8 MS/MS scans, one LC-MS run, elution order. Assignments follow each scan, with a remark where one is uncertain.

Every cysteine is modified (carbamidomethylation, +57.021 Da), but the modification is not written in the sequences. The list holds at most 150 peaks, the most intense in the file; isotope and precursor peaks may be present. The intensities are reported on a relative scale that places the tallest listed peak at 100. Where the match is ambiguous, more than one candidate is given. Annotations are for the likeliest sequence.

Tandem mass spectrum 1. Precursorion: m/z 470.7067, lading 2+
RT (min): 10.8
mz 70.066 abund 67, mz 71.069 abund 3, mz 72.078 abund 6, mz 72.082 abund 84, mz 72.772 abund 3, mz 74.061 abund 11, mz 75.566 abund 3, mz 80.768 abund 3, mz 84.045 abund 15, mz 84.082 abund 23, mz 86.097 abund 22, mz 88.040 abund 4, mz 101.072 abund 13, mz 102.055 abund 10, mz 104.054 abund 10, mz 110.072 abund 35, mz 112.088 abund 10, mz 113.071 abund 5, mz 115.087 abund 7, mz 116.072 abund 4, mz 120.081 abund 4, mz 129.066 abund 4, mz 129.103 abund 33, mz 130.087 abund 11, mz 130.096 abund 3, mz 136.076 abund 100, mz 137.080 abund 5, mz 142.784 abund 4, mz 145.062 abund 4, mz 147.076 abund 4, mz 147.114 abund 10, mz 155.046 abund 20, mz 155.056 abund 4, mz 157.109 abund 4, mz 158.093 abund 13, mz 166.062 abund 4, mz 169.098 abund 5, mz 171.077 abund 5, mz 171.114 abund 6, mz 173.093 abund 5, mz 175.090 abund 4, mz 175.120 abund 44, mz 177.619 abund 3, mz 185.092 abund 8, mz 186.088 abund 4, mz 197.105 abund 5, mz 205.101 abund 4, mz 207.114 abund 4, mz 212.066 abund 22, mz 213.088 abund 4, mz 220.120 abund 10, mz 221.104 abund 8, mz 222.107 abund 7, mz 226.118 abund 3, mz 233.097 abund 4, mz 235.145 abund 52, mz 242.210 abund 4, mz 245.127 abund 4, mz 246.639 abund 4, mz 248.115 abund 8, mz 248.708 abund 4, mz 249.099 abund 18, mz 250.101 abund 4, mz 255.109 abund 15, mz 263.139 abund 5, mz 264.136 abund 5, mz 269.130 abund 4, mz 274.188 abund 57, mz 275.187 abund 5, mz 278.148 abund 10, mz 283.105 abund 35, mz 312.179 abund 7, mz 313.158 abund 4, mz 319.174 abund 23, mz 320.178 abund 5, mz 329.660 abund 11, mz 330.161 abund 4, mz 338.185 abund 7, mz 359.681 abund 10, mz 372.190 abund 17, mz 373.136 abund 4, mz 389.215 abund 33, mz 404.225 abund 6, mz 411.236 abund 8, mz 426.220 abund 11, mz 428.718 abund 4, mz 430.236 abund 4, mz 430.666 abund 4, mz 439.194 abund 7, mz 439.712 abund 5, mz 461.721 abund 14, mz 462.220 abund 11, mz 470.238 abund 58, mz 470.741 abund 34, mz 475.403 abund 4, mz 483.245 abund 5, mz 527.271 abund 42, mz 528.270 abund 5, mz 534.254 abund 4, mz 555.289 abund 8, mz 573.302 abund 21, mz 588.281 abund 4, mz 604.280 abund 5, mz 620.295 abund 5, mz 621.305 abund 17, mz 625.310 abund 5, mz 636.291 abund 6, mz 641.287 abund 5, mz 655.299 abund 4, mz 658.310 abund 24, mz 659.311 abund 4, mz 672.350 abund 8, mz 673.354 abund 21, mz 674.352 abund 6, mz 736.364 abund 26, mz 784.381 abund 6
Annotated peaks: no assignments
Proposed peptide: unknown

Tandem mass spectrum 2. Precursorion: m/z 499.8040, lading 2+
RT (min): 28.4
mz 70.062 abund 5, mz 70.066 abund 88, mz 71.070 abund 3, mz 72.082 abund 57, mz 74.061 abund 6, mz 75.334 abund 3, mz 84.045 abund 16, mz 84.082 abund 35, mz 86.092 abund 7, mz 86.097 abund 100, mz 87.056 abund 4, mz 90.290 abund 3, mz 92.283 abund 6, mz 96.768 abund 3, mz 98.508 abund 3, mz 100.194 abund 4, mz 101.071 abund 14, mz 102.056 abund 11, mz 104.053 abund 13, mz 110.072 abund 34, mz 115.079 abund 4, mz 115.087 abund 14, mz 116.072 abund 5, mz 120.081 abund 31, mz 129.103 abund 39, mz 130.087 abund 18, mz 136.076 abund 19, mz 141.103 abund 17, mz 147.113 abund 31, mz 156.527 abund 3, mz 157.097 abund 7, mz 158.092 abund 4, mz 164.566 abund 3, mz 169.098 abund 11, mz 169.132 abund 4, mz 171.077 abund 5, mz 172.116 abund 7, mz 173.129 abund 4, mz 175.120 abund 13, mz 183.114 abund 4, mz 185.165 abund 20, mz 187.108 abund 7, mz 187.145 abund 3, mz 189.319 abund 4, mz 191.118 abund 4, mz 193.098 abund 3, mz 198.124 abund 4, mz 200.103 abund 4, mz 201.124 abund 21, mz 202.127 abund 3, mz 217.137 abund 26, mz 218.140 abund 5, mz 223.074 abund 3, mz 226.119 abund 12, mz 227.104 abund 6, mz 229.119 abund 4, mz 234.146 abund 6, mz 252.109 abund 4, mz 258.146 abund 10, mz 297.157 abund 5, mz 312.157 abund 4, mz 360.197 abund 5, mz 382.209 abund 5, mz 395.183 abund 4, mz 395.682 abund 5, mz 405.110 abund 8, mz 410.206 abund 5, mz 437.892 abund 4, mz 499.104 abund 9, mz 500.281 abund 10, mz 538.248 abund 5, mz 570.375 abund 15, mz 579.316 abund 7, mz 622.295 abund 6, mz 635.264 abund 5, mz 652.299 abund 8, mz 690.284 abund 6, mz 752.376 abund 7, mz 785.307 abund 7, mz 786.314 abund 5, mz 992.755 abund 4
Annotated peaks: no assignments
Proposed peptide: no confident match

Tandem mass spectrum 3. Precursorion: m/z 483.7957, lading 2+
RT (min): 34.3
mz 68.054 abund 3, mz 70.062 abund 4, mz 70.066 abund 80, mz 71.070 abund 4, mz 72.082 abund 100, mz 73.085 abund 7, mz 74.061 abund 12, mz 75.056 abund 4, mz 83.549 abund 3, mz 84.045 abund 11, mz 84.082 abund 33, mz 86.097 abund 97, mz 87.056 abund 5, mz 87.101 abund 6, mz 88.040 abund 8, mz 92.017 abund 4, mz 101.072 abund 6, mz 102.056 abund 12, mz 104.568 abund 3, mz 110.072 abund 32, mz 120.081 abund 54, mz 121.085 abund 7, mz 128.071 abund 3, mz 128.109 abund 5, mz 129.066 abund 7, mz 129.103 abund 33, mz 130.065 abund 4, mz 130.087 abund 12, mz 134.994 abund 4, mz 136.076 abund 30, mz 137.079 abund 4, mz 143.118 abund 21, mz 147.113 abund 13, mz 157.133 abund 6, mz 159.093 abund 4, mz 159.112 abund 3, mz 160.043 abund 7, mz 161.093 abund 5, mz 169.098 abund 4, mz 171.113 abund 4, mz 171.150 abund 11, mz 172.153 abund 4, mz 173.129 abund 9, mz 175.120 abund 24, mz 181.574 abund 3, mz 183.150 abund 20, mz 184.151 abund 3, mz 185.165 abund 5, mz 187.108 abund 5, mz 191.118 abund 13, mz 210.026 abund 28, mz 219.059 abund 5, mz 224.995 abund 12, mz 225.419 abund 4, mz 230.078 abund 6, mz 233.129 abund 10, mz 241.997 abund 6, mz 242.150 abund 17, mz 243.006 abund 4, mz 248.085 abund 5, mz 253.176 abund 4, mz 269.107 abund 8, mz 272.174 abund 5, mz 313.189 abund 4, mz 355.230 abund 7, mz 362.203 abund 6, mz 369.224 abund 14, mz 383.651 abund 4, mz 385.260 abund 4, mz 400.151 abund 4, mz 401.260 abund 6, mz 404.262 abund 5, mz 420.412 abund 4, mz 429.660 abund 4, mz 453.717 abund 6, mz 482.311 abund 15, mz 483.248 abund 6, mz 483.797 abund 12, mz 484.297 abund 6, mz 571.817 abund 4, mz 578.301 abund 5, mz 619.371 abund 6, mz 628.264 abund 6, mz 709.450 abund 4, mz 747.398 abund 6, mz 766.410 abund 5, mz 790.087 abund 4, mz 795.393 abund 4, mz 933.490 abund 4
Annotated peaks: no assignments
Proposed peptide: no peptide assigned

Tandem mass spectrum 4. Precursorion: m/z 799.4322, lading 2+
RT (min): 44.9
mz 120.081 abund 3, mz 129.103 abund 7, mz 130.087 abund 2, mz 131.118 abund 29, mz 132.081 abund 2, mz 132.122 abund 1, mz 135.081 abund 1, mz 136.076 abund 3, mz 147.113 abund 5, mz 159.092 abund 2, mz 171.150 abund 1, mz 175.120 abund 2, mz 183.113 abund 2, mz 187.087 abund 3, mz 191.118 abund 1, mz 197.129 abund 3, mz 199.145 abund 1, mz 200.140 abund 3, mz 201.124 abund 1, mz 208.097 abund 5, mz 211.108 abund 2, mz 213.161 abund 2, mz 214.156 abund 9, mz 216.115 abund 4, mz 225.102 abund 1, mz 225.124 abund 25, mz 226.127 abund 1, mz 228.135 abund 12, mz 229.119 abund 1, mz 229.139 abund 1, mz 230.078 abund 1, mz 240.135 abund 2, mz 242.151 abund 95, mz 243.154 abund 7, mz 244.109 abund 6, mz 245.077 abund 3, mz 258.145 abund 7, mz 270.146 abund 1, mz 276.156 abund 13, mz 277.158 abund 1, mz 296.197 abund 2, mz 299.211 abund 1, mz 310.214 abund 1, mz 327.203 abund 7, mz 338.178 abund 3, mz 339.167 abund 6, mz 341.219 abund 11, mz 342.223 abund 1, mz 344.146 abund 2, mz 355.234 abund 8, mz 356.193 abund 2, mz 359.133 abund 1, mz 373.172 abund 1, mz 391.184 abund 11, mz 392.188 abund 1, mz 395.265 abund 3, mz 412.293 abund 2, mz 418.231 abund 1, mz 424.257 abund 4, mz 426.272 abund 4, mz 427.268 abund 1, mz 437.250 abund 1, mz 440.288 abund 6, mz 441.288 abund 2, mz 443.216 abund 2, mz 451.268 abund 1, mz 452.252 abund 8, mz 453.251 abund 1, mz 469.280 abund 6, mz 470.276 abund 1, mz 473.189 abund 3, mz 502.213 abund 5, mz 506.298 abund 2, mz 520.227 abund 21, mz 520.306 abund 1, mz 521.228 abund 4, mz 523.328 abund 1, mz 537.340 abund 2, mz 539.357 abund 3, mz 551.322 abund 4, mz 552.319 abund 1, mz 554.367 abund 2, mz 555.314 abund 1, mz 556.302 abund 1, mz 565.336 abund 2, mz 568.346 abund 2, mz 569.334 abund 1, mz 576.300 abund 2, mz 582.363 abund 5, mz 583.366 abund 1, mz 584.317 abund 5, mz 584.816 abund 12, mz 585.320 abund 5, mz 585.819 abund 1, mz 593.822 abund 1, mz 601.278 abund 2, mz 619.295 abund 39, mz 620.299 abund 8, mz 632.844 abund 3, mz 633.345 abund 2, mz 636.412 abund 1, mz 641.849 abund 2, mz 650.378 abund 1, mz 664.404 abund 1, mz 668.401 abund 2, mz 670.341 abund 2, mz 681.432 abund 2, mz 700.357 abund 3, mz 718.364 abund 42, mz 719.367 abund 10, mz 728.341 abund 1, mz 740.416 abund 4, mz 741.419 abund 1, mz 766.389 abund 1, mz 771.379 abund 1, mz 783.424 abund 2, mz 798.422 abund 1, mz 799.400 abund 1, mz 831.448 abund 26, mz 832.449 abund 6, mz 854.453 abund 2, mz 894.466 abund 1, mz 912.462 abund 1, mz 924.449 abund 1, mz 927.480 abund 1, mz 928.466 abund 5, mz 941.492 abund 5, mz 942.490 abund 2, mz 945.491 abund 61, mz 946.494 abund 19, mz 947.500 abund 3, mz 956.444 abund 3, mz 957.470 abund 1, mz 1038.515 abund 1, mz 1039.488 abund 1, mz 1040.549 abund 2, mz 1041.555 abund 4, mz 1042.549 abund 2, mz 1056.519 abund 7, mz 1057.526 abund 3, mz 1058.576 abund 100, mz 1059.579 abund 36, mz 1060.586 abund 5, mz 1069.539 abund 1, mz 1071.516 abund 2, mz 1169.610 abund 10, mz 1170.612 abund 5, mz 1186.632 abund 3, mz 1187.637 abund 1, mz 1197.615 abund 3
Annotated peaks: no assignments
Proposed peptide: unidentified

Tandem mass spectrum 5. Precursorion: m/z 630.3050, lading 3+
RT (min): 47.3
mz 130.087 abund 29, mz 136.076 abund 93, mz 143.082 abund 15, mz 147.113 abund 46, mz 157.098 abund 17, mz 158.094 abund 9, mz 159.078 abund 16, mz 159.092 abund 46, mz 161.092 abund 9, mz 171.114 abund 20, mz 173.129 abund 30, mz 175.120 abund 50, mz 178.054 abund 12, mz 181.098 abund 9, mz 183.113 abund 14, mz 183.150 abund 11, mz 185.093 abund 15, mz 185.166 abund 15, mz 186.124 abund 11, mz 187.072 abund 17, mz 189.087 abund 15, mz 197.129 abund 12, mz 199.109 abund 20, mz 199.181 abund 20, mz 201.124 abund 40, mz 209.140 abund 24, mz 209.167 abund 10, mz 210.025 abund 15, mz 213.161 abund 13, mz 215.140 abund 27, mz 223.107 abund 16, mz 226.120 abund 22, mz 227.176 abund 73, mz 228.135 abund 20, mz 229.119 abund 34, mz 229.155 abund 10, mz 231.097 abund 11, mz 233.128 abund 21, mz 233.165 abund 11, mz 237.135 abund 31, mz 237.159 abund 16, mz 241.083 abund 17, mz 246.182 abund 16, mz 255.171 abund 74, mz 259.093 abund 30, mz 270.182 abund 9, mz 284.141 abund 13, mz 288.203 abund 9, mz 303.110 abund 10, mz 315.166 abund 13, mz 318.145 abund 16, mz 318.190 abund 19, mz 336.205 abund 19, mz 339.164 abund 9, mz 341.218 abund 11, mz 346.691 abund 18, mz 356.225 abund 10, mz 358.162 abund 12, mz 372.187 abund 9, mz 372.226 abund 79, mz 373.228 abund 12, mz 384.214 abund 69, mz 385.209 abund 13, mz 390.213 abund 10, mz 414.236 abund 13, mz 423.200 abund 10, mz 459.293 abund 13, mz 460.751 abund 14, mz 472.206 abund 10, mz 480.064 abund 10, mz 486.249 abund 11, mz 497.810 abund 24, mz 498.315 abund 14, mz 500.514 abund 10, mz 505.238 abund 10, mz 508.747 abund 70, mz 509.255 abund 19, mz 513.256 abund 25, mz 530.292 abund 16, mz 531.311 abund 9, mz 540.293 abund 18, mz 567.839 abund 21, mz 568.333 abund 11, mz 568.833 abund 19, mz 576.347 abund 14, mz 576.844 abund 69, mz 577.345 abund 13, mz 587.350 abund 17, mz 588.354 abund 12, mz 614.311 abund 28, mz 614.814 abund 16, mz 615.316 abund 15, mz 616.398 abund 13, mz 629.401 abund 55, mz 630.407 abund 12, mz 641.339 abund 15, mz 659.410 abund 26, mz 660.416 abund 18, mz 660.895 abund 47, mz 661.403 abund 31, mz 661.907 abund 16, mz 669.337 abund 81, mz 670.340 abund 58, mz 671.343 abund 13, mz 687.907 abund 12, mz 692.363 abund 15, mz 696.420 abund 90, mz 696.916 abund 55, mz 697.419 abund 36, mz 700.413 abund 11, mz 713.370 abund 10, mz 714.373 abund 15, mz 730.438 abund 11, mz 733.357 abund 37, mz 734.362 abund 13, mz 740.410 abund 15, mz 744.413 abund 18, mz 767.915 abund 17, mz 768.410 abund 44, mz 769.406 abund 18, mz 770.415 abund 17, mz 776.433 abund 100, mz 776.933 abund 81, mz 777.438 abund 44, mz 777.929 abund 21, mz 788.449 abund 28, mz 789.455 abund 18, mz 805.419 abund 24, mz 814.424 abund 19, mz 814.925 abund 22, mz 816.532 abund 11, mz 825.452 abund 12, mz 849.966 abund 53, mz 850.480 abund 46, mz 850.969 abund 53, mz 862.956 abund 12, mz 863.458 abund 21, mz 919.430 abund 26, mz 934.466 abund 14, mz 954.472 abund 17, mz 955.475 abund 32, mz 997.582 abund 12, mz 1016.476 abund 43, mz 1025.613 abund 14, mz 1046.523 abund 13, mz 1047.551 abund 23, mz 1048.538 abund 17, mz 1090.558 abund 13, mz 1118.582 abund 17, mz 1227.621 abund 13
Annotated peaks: no assignments
Proposed peptide: no peptide assigned

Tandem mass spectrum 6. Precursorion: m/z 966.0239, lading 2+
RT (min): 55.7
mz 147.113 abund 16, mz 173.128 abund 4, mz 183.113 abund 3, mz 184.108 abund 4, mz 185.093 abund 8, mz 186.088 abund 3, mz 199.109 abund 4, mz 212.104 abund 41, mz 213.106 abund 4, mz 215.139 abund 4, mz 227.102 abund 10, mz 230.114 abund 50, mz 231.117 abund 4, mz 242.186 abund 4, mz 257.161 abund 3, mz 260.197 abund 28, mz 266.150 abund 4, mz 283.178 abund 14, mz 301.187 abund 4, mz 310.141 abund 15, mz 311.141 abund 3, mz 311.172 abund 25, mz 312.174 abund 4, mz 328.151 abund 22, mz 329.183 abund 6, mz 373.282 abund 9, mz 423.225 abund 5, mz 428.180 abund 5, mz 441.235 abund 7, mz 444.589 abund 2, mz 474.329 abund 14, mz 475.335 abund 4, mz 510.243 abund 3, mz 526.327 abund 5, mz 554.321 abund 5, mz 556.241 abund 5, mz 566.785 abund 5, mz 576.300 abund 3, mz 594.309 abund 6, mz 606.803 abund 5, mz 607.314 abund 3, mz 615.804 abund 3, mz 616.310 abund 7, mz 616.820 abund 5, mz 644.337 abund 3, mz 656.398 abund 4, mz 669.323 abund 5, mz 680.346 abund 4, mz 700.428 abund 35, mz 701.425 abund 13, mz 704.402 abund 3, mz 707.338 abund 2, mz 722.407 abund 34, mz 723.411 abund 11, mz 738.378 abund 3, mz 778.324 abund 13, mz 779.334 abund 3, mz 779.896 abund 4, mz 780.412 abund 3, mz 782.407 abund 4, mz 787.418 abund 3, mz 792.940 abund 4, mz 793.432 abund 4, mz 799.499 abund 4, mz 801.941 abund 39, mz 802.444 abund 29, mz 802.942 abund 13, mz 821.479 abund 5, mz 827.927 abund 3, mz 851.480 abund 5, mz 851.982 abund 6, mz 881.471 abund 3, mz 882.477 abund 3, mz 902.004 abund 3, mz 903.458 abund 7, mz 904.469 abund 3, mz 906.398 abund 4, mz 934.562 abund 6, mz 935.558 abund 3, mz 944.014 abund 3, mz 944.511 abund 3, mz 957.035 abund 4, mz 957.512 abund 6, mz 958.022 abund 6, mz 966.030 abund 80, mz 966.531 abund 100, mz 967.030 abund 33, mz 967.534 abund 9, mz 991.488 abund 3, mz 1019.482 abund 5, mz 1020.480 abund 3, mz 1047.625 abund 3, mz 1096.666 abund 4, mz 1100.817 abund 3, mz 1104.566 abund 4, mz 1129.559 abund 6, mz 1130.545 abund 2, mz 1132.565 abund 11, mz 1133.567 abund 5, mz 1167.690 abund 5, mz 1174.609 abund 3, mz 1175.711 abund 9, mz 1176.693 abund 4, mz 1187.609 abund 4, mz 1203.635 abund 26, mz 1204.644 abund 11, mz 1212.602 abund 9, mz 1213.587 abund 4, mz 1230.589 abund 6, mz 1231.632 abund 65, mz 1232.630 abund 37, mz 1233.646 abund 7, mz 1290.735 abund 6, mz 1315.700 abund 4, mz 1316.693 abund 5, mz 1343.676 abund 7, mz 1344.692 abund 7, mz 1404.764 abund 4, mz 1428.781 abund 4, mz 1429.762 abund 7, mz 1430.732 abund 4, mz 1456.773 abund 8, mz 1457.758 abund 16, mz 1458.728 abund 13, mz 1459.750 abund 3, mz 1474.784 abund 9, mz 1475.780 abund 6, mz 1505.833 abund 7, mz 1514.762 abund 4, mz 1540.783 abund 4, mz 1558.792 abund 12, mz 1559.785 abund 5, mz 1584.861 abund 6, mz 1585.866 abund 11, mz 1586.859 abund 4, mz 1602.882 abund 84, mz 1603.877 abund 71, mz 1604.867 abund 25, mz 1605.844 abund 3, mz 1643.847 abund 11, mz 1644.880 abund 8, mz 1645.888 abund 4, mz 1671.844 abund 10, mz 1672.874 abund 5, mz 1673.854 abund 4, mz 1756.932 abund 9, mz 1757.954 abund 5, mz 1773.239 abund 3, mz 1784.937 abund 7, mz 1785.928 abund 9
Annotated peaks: no assignments
Proposed peptide: unassigned

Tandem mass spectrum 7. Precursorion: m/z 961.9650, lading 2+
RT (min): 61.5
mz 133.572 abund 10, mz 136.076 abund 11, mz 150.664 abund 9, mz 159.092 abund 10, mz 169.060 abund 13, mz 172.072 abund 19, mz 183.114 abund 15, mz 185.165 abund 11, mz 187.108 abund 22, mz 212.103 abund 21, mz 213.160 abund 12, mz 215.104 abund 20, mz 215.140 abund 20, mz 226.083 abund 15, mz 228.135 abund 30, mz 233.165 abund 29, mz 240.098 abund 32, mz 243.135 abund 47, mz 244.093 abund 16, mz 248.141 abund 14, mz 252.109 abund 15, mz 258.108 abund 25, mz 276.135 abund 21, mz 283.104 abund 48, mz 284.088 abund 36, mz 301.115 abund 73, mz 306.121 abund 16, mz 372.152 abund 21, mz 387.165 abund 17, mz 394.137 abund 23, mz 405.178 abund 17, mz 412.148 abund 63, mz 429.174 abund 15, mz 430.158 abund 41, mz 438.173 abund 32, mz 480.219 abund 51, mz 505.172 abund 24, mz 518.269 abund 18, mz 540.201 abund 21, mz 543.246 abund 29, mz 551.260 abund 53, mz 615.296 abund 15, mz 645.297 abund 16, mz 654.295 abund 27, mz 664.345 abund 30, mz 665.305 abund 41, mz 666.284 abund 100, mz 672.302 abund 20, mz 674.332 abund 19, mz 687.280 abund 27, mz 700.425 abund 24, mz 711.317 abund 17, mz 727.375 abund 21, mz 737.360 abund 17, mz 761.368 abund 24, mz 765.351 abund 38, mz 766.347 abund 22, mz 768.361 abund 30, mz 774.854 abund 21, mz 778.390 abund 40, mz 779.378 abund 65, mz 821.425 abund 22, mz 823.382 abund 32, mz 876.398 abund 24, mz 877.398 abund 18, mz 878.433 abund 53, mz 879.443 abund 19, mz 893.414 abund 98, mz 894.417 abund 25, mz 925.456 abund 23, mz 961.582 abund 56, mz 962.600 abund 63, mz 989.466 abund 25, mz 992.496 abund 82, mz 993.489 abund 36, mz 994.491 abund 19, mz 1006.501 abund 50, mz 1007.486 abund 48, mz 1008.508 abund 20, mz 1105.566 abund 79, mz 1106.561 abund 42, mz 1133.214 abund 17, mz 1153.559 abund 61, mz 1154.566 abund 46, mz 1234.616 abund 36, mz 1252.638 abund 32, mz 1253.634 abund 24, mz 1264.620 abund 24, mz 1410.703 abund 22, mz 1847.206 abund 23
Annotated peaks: no assignments
Proposed peptide: no confident match

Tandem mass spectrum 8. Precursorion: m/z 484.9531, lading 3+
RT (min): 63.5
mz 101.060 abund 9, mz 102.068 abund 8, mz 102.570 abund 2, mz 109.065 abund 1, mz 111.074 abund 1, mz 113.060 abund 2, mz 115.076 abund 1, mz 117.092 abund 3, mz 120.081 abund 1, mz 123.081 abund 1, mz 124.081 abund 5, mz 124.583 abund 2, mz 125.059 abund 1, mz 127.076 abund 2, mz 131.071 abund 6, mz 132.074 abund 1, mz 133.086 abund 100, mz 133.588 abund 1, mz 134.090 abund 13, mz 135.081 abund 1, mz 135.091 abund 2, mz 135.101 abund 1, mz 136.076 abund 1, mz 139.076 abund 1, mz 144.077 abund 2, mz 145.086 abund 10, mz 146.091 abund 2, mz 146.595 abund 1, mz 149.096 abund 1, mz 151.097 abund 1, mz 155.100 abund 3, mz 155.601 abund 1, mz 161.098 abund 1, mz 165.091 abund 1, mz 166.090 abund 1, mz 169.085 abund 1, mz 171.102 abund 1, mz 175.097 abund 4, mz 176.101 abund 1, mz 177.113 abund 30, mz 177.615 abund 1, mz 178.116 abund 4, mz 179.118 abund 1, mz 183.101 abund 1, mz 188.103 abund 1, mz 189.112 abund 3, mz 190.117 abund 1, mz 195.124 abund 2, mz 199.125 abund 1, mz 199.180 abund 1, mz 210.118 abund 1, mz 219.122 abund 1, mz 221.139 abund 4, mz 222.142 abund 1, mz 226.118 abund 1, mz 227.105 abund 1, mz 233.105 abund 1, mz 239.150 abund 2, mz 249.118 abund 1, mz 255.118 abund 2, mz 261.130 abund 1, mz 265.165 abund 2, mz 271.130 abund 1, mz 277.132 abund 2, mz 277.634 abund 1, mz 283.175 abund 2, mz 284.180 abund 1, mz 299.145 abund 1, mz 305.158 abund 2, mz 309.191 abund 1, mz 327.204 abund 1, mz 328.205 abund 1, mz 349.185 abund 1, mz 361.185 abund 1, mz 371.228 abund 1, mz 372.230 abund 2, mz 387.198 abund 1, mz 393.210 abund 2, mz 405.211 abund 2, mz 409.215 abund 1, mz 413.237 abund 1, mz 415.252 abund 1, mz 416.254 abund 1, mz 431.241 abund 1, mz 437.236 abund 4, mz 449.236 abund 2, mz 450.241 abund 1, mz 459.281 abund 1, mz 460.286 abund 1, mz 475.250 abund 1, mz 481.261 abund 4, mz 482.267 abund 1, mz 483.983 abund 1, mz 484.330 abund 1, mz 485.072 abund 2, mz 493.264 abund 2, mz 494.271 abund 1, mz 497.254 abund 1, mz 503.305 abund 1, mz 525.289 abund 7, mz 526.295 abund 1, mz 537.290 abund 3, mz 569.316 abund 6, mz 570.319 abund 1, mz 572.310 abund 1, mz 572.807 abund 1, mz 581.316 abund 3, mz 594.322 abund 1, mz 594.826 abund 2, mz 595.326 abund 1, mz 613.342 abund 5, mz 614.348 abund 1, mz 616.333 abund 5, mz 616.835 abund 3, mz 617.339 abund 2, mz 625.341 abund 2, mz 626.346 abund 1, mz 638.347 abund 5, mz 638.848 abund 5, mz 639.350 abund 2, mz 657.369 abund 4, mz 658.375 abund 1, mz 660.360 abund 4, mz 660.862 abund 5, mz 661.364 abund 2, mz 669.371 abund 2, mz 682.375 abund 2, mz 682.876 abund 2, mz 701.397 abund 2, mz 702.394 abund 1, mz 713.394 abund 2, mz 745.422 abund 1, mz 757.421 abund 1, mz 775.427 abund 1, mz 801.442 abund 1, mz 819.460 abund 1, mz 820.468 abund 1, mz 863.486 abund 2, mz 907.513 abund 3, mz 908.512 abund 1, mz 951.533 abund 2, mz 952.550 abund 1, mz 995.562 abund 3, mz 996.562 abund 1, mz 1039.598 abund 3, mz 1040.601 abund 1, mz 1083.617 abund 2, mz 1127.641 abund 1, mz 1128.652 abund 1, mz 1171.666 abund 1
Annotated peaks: no assignments
Proposed peptide: unknown

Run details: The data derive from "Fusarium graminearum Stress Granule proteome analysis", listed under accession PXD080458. Source organism: Fusarium graminearum. Sample details: extract: stress granule-enriched fraction. Proteins were digested with trypsin. Measured on Q Exactive.